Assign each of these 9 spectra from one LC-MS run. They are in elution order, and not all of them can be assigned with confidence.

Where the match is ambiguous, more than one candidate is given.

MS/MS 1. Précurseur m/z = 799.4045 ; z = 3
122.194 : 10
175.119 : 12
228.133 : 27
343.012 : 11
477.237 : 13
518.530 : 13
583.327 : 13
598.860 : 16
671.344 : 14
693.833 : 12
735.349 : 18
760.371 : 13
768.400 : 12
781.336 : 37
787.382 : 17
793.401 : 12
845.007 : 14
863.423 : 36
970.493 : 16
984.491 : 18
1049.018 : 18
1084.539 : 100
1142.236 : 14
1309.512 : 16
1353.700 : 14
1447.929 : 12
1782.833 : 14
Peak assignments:
175.119,y1
228.133,b2
477.237,y4
583.327,b9(2+)
693.833,y13(2+)
793.401,p-NH3(3+)
863.423,y16(2+)
984.491,y17(2+)
1049.018,y18(2+)
1084.539,y19(2+)
Ranking: {"VQAEK(gg)EPIRPTAPGTNDNTSR via the M+1 peak": "highly likely, 90%"}

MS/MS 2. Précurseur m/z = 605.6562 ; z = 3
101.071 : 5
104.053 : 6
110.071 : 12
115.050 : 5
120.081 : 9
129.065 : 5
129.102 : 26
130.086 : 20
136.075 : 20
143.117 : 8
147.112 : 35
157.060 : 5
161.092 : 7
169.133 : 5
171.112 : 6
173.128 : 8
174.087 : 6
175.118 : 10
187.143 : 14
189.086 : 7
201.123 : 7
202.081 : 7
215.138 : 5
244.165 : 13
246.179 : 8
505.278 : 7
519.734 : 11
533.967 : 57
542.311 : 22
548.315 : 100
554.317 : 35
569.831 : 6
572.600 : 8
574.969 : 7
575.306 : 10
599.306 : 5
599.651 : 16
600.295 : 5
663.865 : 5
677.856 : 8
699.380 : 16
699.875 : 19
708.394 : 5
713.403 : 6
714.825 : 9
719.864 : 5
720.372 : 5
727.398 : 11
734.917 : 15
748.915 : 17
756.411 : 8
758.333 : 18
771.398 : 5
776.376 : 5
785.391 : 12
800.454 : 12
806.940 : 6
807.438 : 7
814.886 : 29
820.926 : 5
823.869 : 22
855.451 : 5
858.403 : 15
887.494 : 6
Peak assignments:
101.071,imm. Q
110.071,imm. H
120.081,imm. F
129.102,y1-H2O
130.086,y1-NH3
147.112,y1
174.087,a2
202.081,b2
244.165,y2
599.651,p-NH3(3+)
699.875,y11(2+)
756.411,y12(2+)
806.940,y13(2+)
807.438,y13(2+) isotope
887.494,y7
Ranking: {"NSTLFNHLAK(gg)TQTPK via the M+1 peak": "more likely than not, 80%"}

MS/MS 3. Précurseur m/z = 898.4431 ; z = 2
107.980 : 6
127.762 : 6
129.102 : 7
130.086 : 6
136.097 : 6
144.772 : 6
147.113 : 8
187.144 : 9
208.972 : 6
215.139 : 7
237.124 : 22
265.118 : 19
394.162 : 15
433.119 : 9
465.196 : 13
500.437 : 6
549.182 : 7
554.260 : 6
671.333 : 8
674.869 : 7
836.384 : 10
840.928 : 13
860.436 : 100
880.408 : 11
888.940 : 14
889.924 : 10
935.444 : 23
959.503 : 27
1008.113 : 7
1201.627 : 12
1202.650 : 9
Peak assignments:
129.102,y1-H2O
130.086,y1-NH3
147.113,y1
237.124,a2
265.118,b2
394.162,b3
465.196,b4
836.384,b6
860.436,y8
888.940,p-H2O(2+)
935.444,b7
959.503,y9
1201.627,y10
Ranking: {"TYEAEK(gg)VPTGEELSK via the M+1 peak": "almost certain, 99%"}

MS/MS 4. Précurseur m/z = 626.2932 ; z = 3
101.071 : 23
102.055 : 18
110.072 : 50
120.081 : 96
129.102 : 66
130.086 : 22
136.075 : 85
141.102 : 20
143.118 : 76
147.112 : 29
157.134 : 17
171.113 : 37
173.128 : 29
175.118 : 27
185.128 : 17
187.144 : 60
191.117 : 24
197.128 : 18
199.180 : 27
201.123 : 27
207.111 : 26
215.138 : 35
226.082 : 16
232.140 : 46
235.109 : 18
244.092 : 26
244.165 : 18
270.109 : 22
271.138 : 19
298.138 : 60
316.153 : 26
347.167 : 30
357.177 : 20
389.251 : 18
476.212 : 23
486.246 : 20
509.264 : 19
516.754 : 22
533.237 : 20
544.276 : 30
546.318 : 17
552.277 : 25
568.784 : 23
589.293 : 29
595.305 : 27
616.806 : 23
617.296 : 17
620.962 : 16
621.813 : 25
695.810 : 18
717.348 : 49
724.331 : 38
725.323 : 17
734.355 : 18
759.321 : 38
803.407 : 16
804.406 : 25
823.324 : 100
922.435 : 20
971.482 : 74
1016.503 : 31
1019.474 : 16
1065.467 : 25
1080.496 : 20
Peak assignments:
175.118,y1
298.138,b3-H2O
316.153,b3
533.237,y8(2+)
695.810,y11(2+)
724.331,y12(2+)
734.355,b13(2+)
823.324,y7
1065.467,y8
Ranking: {"DSLLGPDIK(gg)PDDSM(ox)SR via the M+1 peak": "more likely than not, 65%"}

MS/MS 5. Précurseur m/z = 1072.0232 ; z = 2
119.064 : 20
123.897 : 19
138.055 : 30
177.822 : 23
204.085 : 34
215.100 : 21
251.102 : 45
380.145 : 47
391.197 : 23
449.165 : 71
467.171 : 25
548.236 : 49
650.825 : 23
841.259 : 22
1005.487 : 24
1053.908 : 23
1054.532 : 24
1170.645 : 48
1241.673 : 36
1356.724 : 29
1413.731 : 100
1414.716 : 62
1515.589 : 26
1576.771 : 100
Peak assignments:
251.102,b2
380.145,b3
391.197,y3
449.165,b4-H2O
467.171,b4
548.236,b5-H2O
1054.532,y8-NH3
1170.645,y9
1241.673,y10
1356.724,y11
1413.731,y12
1576.771,y13
Ranking: {"SYESVYGDAVPVK(gg)ELSER via the M+1 peak": "almost certain, 99%"}

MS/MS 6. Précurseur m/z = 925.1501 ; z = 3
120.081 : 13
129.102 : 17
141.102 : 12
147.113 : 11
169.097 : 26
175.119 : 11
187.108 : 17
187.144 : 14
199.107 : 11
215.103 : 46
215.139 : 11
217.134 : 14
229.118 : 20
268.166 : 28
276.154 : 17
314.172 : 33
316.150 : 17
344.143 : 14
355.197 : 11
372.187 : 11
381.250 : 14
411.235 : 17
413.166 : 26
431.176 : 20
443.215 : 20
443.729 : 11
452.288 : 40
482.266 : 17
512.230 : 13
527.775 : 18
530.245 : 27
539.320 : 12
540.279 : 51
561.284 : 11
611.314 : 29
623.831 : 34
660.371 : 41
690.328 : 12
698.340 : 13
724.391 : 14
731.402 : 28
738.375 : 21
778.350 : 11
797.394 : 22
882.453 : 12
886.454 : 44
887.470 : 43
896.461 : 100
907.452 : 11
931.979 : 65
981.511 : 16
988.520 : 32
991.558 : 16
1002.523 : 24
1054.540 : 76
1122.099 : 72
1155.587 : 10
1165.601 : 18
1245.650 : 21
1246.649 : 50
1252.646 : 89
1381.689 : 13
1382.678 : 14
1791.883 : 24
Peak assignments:
129.102,y1-H2O
141.102,int. PA-CO
147.113,y1
169.097,int. PA
187.108,a2
199.107,int. PT
215.103,b2
229.118,int. VE
268.166,int. PAV
276.154,y2
314.172,b3
316.150,int. VES
344.143,int. DVE
355.197,int. SPAV
372.187,int. K(gg)E
381.250,int. PAVL
411.235,int. PAK(gg)
431.176,int. DVES
443.215,b4
443.729,y8(2+)
452.288,int. PAVLA
512.230,b5-H2O
527.775,y10(2+)
530.245,b5
540.279,int. PAK(gg)E
561.284,y5
690.328,y6
698.340,b7
738.375,int. PAK(gg)EPT
797.394,b8
886.454,y8
887.470,y16-H2O(2+)
896.461,y16(2+)
931.979,y17(2+)
981.511,b10
988.520,y18(2+)
1054.540,y10
1122.099,y21(2+)
1155.587,y11
1165.601,y22(2+)
1252.646,y12
1381.689,y13
1791.883,y16
Ranking: {"VDVESPAVLAPAK(gg)EPTPAPVEVADEK via the M+1 peak": "almost certain, 99%"}

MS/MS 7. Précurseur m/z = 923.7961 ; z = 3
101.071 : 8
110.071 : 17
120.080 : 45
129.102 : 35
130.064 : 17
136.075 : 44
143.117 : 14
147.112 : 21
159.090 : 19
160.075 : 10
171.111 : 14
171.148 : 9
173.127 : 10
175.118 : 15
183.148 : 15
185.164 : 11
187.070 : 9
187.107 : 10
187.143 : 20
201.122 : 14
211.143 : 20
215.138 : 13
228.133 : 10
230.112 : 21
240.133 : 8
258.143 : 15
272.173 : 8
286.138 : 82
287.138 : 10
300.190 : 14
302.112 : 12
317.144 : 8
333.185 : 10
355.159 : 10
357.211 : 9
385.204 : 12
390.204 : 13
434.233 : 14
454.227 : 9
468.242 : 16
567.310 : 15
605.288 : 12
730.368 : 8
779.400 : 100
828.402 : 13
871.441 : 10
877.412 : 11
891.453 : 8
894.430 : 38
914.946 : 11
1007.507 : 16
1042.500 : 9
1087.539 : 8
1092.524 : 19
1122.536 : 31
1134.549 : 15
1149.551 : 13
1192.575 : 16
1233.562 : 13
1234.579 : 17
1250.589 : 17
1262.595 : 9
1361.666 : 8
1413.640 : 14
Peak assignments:
101.071,imm. Q
120.080,imm. F
136.075,imm. Y
173.127,int. SI-CO
175.118,y1
187.070,b2
187.107,int. VS
187.143,int. IT-CO
201.122,int. SI
215.138,int. IT
258.143,a3
286.138,b3
300.190,int. VSI
333.185,y3
357.211,a4
385.204,b4
390.204,y7(2+)
434.233,y4
454.227,b5-H2O
567.310,b6-H2O
605.288,int. PTFTGT
779.400,y7
828.402,y13(2+)
871.441,b9
894.430,y8
1007.507,y9
1092.524,y18(2+)
1122.536,y10
1192.575,y20(2+)
1233.562,y11-NH3
1250.589,y11
1413.640,y12
Ranking: {"ADVVSITNALEK(gg)YQDLDPTFTGTR via the M+1 peak": "almost certain, 99%"}

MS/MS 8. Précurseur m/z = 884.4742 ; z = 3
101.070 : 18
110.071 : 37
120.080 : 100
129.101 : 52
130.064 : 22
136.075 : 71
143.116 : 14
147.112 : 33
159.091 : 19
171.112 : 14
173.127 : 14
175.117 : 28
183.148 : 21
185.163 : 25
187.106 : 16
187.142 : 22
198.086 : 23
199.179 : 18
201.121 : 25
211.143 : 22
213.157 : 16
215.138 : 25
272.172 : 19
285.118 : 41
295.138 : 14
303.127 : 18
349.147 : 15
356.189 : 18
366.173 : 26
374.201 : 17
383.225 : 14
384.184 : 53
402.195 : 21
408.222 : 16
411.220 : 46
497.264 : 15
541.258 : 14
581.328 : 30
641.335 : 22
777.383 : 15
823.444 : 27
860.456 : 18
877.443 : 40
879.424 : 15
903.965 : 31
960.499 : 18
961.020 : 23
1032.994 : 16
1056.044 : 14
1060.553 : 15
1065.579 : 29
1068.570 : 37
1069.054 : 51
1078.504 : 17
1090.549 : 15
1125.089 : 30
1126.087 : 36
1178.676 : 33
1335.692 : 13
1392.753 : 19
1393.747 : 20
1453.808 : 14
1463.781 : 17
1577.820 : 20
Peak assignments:
129.101,y1-H2O
136.075,imm. Y
147.112,y1
198.086,b3-H2O
285.118,b4-H2O
303.127,b4
374.201,a5
384.184,b5-H2O
402.195,b5
411.220,y3
497.264,b6-H2O
581.328,y5
823.444,y7
860.456,y15(2+)
903.965,y16(2+)
960.499,y17(2+)
1065.579,y8
1068.570,y19(2+)
1125.089,y20(2+)
1178.676,y9
1392.753,y11
1393.747,y11 isotope
1463.781,y12
1577.820,y13
Ranking: {"GSASVISELSAANADVLK(gg)ELGITYK via the M+1 peak": "almost certain, 99%"}

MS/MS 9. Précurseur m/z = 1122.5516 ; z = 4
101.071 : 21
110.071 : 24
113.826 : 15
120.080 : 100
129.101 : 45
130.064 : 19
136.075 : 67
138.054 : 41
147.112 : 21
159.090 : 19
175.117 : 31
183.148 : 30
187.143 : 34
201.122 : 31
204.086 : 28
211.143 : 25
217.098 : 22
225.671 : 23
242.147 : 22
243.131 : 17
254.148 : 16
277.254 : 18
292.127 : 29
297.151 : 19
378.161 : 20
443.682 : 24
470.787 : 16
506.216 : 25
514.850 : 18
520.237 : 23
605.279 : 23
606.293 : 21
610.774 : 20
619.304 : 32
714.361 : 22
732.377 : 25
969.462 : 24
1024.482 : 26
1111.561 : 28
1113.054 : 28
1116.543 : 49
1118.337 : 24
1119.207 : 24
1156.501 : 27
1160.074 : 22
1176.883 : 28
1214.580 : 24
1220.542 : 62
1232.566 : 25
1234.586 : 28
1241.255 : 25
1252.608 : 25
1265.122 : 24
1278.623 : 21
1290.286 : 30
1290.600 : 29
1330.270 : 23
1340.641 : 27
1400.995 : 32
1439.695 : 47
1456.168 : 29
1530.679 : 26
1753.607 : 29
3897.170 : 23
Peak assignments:
101.071,imm. Q
120.080,imm. F
136.075,imm. Y
175.117,y1
217.098,y3-NH3(2+)
378.161,b3
506.216,b4
520.237,int. DYQL
610.774,y11(2+)
619.304,b5
714.361,b6-H2O
732.377,b6
1220.542,y11
1232.566,y22(2+)
1439.695,y26(2+)
1456.168,b27(2+)
Ranking: {"VDYQLIDITEDGFVSLLTDSGGTKDDLK(gg)LPTDDGLTAQM(ox)R via the M+1 peak": "less likely, 35%", "VDYQLIDITEDGFVSLLTDSGGTK(gg)DDLKLPTDDGLTAQM(ox)R via the M+1 peak": "less likely, 20%"}
These differ only in where the modification sits.

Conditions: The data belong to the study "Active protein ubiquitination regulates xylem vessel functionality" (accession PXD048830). The sample originates from Arabidopsis thaliana. Arabidopsis seedlings carrying inducible VND7-VP16-GR, vector control, and seiv6 or seiv9 suppressor mutants were treated with dexamethasone or DMSO for 6 h. Ubiquitinated peptides were enriched and profiled to see how VND7 induction changes ubiquitination and how seiv mutations disturb it. Sample details: material: seedling; treatment: dexamethasone (DEX); dose: 10 uM; time: 6 h; medium: Murashige and Skoog medium; extract: ubiquitin remnant (K-ε-GG) peptide immunoprecipitation. Proteolysis was carried out with trypsin. MS/MS on Q Exactive Plus, fragmentation by HCD.